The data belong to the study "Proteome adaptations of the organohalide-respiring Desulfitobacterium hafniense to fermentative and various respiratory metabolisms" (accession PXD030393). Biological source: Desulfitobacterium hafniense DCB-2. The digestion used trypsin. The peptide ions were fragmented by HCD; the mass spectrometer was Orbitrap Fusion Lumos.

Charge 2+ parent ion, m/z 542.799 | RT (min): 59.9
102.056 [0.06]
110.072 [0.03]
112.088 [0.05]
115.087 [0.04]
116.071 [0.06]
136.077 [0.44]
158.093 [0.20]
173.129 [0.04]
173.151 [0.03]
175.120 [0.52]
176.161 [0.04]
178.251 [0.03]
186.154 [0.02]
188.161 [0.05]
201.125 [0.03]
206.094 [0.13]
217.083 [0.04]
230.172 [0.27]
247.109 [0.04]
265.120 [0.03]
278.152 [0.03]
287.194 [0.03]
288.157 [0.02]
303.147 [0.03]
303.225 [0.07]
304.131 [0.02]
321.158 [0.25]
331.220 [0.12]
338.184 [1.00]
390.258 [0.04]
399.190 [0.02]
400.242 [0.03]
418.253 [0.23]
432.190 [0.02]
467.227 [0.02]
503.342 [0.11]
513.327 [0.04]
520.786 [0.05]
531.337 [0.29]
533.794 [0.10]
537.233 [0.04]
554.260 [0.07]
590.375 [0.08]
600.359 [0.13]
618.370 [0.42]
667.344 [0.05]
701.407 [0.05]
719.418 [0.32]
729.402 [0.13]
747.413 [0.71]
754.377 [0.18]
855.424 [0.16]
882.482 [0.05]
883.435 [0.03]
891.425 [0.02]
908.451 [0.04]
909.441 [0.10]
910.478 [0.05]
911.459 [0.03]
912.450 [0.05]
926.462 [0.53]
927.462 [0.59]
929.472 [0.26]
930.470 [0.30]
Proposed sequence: [TMT6plex]-TSLSEYR
Estimated confidence: 0.99
Cleavages seen: 6 of 6; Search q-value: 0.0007; Measured neutral mass: 1083.583 Da; Order taken from the database: none
Assigned peaks: 102.06 [imm E], 112.09 [imm R-NH3], 136.08 [imm Y], 158.09 [y(1)-NH3], 173.13 [int SL-CO], 175.12 [y(1)], 201.13 [int SL], 217.08 [int SE], 230.17 [whole tag], 288.16 [int SLS], 303.23 [a(1)], 321.16 [y(2)-NH3], 331.22 [b(1)], 338.18 [y(2)], 390.26 [a(2)], 400.24 [b(2)-H2O], 418.25 [b(2)], 467.23 [y(3)], 503.34 [a(3)], 513.33 [b(3)-H2O], 531.34 [b(3)], 533.79 [precursor-H2O^2+], 537.23 [y(4)-NH3], 554.26 [y(4)], 590.38 [a(4)], 600.36 [b(4)-H2O], 618.37 [b(4)], 667.34 [y(5)], 719.42 [a(5)], 729.40 [b(5)-H2O], 747.41 [b(5)], 754.38 [y(6)], 882.48 [a(6)], 910.48 [b(6)]